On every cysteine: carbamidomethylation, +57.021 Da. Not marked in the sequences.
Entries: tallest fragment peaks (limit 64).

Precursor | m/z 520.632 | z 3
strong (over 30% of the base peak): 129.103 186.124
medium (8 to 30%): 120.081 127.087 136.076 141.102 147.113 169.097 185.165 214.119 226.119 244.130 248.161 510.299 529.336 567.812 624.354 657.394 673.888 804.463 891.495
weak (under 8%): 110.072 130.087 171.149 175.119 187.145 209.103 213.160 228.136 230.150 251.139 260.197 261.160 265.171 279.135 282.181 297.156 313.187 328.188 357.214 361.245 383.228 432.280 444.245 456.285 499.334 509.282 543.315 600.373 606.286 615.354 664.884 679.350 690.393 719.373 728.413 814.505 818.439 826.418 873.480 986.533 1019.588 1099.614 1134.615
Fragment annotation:
| m/z | ion |
|---|---|
| 147.113 | y1 +K |
| 248.161 | y2 +T |
| 361.245 | y3 +I |
| 432.280 | y4 +A |
| 529.336 | y5 +P |
| 265.171 | y5++ |
| 600.373 | y6 +A |
| 657.394 | y7 +G |
| 804.463 | y8 +F |
| 891.495 | y9 +S |
| 1019.588 | y10 +K |
| 510.299 | y10++ |
| 1134.615 | y11 +D |
| 567.812 | y11++ |
| 624.354 | y12++ +L |
| 673.888 | y13++ +V |
| 214.119 | b2 +NV |
| 313.187 | b3 +V |
| 129.103 | y1-H2O |
| 130.087 | y1-NH3 |
| 230.150 | y2-H2O |
| 873.480 | y9-H2O |
| 615.354 | y12-H2O++ |
| 664.884 | y13-H2O++ |
| 186.124 | a2 |
| 141.102 | internal AP-CO |
| 169.097 | internal AP |
| 185.165 | internal VL-CO |
| 213.160 | internal VL |
| 226.119 | internal GAP |
| 244.130 | internal DK |
| 282.181 | internal PAI |
| 297.156 | internal GAPA |
| 328.188 | internal VLD |
| 357.214 | internal LDK |
| 383.228 | internal PAIT |
| 444.245 | internal LDKS |
| 456.285 | internal VLDK |
| 120.081 | immonium F |
Rank 1: NVVLDKSFGAPAITK, confident
Intensity explained: 86%
Bond coverage: 13 of 14
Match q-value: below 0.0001
Source protein: Chaperonin GroEL (groEL, Q7MAZ7)
Species: Photorhabdus laumondii
Observed mass: 1558.874 Da

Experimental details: Organism of origin: Photorhabdus laumondii. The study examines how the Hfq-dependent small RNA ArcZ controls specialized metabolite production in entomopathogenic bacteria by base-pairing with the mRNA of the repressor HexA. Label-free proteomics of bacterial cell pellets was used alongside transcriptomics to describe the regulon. The protease used was trypsin. Acquisition was done on Q Exactive.